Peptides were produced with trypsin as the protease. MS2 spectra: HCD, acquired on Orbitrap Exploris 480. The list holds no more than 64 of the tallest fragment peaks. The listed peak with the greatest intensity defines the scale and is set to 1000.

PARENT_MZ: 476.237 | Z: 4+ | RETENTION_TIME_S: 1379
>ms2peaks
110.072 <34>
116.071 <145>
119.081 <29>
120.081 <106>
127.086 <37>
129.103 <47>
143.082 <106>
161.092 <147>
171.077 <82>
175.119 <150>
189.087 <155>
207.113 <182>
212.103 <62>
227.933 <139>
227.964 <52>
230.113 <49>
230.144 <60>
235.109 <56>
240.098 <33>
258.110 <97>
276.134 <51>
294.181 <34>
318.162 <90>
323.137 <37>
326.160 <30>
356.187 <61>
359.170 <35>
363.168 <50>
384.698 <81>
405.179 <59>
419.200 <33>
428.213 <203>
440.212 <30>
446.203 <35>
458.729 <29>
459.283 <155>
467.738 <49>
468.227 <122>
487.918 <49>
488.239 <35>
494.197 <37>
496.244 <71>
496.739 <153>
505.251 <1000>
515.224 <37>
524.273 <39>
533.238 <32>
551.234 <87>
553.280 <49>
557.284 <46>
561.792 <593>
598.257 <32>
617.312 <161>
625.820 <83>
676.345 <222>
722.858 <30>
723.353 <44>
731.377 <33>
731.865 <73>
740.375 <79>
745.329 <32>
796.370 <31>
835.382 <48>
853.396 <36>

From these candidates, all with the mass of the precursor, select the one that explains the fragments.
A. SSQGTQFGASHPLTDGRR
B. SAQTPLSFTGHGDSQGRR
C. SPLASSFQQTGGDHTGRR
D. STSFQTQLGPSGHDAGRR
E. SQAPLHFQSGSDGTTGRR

D. How many b and y ions does each candidate match? 1 for A, 1 for B, 2 for C, 13 for D and 1 for E.

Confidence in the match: high, 99%
Identified fragments:
m/z 505.251: y10++
m/z 561.792: y11++
m/z 676.345: y13++
m/z 428.213: y8++
m/z 207.113: internal SF-CO
m/z 617.312: y12-NH3++
m/z 189.087: b2+
m/z 459.283: y4+
m/z 496.739: y10-NH3++
m/z 175.119: y1+
m/z 161.092: a2+
m/z 468.227: y9-NH3++
m/z 120.081: imm. F
m/z 258.110: b3-H2O+
m/z 318.162: y9+++
m/z 625.820: y12++
m/z 171.077: b2-H2O+
m/z 384.698: y7++
m/z 740.375: y14++
m/z 731.865: y14-NH3++
m/z 496.244: y10-H2O++
m/z 212.103: internal QT-H2O
m/z 356.187: y6++
m/z 230.144: y4++
m/z 405.179: b4-H2O+
m/z 235.109: internal SF
m/z 276.134: internal FQ
m/z 363.168: internal SFQ
m/z 230.113: internal QT
m/z 553.280: y11-NH3++
m/z 467.738: y9-H2O++
m/z 557.284: y5-NH3+
m/z 494.197: internal PSGHD
m/z 110.072: imm. H
m/z 731.377: y14-H2O++
m/z 533.238: b5-H2O+